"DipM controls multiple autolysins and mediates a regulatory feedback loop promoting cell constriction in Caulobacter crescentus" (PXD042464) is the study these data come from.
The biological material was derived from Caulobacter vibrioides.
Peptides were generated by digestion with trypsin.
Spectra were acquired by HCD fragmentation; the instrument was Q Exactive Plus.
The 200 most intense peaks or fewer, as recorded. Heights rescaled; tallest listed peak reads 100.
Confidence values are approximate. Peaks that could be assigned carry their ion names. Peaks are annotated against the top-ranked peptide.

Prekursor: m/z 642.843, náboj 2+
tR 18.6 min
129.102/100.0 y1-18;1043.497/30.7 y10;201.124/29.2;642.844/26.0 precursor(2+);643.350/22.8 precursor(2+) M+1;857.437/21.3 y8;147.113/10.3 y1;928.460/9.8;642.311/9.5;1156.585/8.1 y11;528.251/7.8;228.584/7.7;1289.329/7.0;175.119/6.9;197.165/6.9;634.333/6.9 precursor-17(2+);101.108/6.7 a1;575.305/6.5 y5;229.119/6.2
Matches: {"KIDAPNALEGEK": "99%"}
PTMs: none
Elemental formula: C55H93N15O20
Calculated mass: 1283.6721 Da
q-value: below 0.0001
Protein: Uncharacterized protein (CCNA_02781, A0A0H3CBG1)
Taxon: Caulobacter vibrioides
Measured neutral mass: 1283.671 Da